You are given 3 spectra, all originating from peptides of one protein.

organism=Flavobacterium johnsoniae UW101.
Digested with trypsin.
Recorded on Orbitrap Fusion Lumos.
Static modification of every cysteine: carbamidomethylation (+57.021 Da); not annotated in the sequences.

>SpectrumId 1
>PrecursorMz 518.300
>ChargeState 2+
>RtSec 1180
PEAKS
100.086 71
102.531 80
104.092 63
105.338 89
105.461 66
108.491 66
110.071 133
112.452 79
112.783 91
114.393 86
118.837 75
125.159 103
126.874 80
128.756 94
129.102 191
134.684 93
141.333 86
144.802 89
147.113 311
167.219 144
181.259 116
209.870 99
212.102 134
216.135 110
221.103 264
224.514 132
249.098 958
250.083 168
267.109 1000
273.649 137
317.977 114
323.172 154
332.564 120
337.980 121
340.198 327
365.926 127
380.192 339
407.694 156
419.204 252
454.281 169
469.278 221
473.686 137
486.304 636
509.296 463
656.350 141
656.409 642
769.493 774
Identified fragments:
267.109  b2
249.098  b2-H2O
769.493  y7
656.409  y6
486.304  y4
509.296  precursor-H2O++
380.192  b3
340.198  int. PNK
147.113  y1
419.204  b4-H2O
469.278  y4-NH3
129.102  y1-H2O
212.102  int. PN
110.071  imm H
Ranking:
1. EHLGLPNKK [98%]

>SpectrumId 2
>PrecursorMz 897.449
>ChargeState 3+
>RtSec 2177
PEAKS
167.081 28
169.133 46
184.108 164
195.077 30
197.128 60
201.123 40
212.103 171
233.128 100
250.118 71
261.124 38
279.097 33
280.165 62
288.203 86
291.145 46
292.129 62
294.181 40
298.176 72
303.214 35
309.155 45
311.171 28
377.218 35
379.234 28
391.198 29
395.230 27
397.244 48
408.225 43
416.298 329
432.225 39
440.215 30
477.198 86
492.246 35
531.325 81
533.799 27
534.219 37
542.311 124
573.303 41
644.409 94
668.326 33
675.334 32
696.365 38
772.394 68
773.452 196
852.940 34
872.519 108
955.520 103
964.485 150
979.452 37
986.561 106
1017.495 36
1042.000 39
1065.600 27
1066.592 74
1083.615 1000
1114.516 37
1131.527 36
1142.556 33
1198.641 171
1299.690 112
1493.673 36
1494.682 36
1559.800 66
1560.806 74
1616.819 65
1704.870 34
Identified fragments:
1083.615  y9
416.298  y3
773.452  y6
212.103  b2
1198.641  y10
184.108  a2
542.311  y9++
1299.690  y11
872.519  y7
986.561  y8
233.128  int. PY-CO
644.409  y5
477.198  int. PYTD
531.325  y4
1066.592  y9-NH3
1560.806  y13 iso1
298.176  int. PVT
1559.800  y13
1616.819  y14
280.165  int. PVT-H2O
292.129  b3-NH3
197.128  int. PV
397.244  int. PVTV
169.133  int. PV-CO
291.145  b3-H2O
309.155  b3
408.225  b4
201.123  int. VT
294.181  int. PPV
1042.000  y18++
261.124  int. PY
1131.527  b11
492.246  b5-NH3
303.214  y2
279.097  int. YD
668.326  int. PNVEID
675.334  int. PVTVYD
440.215  int. PNVE
195.077  b2-NH3
391.198  b4-NH3
311.171  int. PNV
395.230  int. PPVT
1065.600  y9-H2O
533.799  y9-NH3++
Ranking:
1. NPPVTVYDTSGPYTDPNVEIDIRK [99%]

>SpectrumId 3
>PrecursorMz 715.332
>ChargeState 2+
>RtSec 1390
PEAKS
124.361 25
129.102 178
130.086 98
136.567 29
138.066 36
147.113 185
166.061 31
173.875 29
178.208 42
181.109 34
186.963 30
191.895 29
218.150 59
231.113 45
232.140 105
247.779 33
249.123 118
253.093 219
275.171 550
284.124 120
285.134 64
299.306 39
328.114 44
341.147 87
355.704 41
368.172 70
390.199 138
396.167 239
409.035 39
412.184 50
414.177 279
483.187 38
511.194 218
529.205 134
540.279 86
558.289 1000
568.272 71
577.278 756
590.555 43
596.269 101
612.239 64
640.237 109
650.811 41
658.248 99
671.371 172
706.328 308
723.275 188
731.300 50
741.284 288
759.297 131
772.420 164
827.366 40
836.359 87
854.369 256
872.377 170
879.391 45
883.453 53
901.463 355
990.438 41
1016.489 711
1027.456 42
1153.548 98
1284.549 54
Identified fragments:
558.289  y6
577.278  y11++
1016.489  y10
275.171  y3
901.463  y9
706.328  precursor-H2O++
741.284  b6-H2O
414.177  b3
854.369  b7-H2O
396.167  b3-H2O
253.093  int. HD
511.194  b4-H2O
147.113  y1
129.102  y1-H2O
671.371  y7
872.377  b7
772.420  y8
390.199  y4
529.205  b4
759.297  b6
284.124  int. PAD
249.123  a2
640.237  b5-H2O
658.248  b5
130.086  y1-NH3
1153.548  y11
341.147  int. PADG
540.279  y6-H2O
568.272  y11-H2O++
285.134  int. FH
218.150  y2
883.453  y9-H2O
412.184  int. PADGA
731.300  a6
650.811  y12++
483.187  int. HDET
Ranking:
1. EFHDETLPADGAK [99%]

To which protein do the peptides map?
Phosphomethylpyrimidine synthase (thiC, A5FJH8).

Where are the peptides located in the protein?
NPPVTVYDTSGPYTDPNVEIDIRK (49-72), EHLGLPNKK (484-492), EFHDETLPADGAK (548-560).

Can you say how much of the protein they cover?
46 of 607 residues; coverage 8%.